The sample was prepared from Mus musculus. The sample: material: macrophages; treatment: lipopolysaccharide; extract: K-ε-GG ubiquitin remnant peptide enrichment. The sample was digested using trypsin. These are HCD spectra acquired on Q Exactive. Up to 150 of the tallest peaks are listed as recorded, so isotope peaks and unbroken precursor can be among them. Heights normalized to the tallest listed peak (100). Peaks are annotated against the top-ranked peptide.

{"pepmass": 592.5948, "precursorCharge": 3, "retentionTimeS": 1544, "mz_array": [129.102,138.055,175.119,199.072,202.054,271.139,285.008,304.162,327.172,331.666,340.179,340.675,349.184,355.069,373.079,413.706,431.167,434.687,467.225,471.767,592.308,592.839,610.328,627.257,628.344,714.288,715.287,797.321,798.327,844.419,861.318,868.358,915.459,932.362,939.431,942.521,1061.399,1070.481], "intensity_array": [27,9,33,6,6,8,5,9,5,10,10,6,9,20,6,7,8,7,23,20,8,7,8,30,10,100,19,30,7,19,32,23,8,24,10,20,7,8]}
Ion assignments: 175.12 [y1]; 304.16 [y2]; 467.23 [y3]; 627.26 [y4]; 714.29 [y5]; 861.32 [y6]; 431.17 [y6²⁺]; 932.36 [y7]; 1061.40 [y8]; 628.34 [b5]; 844.42 [b7]; 915.46 [b8]; 797.32 [y6-CH4SO]; 868.36 [y7-CH4SO]; 610.33 [b5-H2O]; 349.18 [b6-H2O²⁺]; 413.71 [b7-H2O²⁺]; 715.29 [y5 isotope]; 798.33 [y6-CH4SO isotope]
ID: LK[GG]GNTSEAM[Oxidation]SC[Carbamidomethyl]YER - 99%
Modified residues: a diglycine remnant of ubiquitin on K2, oxidation on M9 and carbamidomethylation on C11
Chemical formula: C70H114N22O28S2
Calculated mass: 1774.7614 Da
Precursor mass error: +0.6 ppm
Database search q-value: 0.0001
Organism: Mus musculus
Neutral mass: 1774.763 Da